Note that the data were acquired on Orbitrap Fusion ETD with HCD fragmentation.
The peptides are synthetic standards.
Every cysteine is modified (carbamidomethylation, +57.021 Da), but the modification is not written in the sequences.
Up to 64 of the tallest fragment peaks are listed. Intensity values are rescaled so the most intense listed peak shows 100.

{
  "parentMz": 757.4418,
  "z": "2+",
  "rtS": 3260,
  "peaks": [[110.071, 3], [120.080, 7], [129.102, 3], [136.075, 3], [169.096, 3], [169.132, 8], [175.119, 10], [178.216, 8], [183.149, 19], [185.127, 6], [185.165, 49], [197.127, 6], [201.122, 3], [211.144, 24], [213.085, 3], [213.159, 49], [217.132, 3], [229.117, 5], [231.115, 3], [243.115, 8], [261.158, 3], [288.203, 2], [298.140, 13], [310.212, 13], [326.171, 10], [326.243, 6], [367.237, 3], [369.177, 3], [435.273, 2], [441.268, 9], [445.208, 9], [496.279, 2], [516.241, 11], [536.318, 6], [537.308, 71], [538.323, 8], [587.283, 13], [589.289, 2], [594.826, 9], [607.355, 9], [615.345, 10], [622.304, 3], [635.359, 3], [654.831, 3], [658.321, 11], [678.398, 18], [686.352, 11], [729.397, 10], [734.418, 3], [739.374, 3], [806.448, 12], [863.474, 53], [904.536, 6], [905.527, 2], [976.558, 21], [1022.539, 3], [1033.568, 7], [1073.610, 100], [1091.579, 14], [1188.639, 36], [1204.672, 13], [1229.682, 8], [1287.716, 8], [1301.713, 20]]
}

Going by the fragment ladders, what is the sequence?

The precursor sits at m/z 757.4418 with charge 2+, so the neutral mass is 1512.869 Da.

y series read C-terminus first; origin at water plus a proton (19.018):
y1 175.119: +156.101 = R
y2 288.203: +113.084 = L/I
y3 435.273: +147.070 = F
y4 536.318: +101.045 = T
y5 607.355: +71.037 = A
y6 678.398: +71.043 = A
y7 806.448: +128.050 = Q
y8 863.474: +57.026 = G
y9 976.558: +113.084 = L/I
y10 1073.610: +97.052 = P
y11 1188.639: +115.029 = D
y12 1301.713: +113.074 = L/I
How far from the last y ion to MH+? 212.16 = a gap that could be L/I + V

b ladder from the N-terminus, baseline proton = 1.007:
b2 213.159: +212.152 = a gap that could be L/I + V
b3 326.243: +113.084 = L/I
b4 441.268: +115.025 = D
b5 538.323: +97.055 = P

Reading, N- to C-terminus: <gap 212.152>LDPLGQAATFLR (unresolved stretches are given as masses). Read L as L or I.

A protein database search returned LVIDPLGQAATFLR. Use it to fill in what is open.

Gap 212.152 -> LV (212.152)
The peptide's calculated mass is 1512.866 Da.

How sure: secure, 99%
Fragment annotation:
1073.610 → y10
537.308 → y10(2+)
863.474 → y8
185.165 → a2
213.159 → b2
1188.639 → y11
211.144 → internal PL
976.558 → y9
1301.713 → y12
183.149 → internal PL-CO
678.398 → y6
806.448 → y7
175.119 → y1
326.171 → internal IDP
594.826 → y11(2+)
607.355 → y5
441.268 → b4
538.323 → b5
120.080 → immonium F
536.318 → y4
326.243 → b3
229.117 → internal ID
261.158 → internal FL
201.122 → internal ID-CO
213.085 → internal DP
288.203 → y2
435.273 → y3